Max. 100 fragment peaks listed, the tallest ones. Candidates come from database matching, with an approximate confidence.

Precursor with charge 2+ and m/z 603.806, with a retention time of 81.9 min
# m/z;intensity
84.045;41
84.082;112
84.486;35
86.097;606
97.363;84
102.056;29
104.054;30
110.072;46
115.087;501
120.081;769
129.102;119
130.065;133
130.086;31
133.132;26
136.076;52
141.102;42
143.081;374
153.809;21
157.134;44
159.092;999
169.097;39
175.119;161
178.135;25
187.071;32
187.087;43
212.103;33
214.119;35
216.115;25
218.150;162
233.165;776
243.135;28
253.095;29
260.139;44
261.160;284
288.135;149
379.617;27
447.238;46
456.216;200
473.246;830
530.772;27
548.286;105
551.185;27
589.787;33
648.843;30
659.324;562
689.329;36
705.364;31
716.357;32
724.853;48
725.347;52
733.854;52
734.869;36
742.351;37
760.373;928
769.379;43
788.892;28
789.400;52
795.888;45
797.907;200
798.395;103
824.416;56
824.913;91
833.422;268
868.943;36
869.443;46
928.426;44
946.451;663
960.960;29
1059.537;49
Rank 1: FLWTWPNSR, probability 0.99
Calculated monoisotopic mass: 1205.5982 Da; Explained intensity: 67%; Bonds covered: 6 of 8; Source protein: Propionyl-CoA carboxylase (Pden_3637, A1B860); Position in protein: 432-440; Species: Paracoccus denitrificans; Measured neutral mass: 1205.597 Da; Order not shown by the fragments: P6-S8
Peak identities: 86.097 -> imm. L/I, 120.081 -> imm. F, 159.092 -> imm. W, 175.119 -> y1, 212.103 -> PN internal, 233.165 -> a2, 260.139 -> WT-CO internal, 261.160 -> b2, 288.135 -> WT internal, 447.238 -> b3, 456.216 -> y4-NH3, 473.246 -> y4, 548.286 -> b4, 659.324 -> y5, 716.357 -> b5-H2O, 760.373 -> y6, 928.426 -> b7-NH3, 946.451 -> y7, 1059.537 -> y8

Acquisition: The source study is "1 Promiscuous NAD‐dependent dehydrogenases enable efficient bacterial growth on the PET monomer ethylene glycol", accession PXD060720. Species sampled: Paracoccus denitrificans SD1. Peptides were generated by digestion with trypsin. Instrument: Orbitrap Exploris 480; fragmentation: HCD.